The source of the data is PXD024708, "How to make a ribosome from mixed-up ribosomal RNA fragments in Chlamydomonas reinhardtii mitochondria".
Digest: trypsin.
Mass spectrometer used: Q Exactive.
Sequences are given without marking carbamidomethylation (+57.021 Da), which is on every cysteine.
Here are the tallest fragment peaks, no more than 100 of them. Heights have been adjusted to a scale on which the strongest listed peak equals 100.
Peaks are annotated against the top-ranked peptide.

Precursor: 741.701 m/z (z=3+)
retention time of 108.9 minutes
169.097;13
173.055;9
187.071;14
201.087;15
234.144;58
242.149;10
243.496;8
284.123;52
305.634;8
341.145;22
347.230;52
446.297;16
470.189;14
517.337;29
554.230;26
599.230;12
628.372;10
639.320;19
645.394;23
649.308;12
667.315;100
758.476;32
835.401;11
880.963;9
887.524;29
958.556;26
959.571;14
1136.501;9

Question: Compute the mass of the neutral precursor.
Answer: Using (m/z − 1.00728) × 3, the mass is 2222.081 Da.

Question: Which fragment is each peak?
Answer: 234.14 [y2 +SK]; 347.23 [y3 +L]; 446.30 [y4 +V]; 517.34 [y5 +A]; 645.39 [y6 +Q]; 758.48 [y7 +L]; 887.52 [y8 +E]; 958.56 [y9 +A]; 554.23 [b7]; 667.32 [b8 +L]; 835.40 [b10 +PA]; 1136.50 [b13 +DGE]; 628.37 [y6-NH3]; 649.31 [b8-H2O]; 639.32 [a8]; 169.10 [PA internal]; 173.06 [DG internal]; 187.07 [AD internal]; 201.09 [EA internal]; 242.15 [LQ internal]; 284.12 [PAD internal]; 341.15 [PADG internal]; 470.19 [PADGE internal]; 599.23 [PADGEE internal]

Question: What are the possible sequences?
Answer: TGHGSGGLPADGEEAELQAVLSK
Confidence in the match: 99%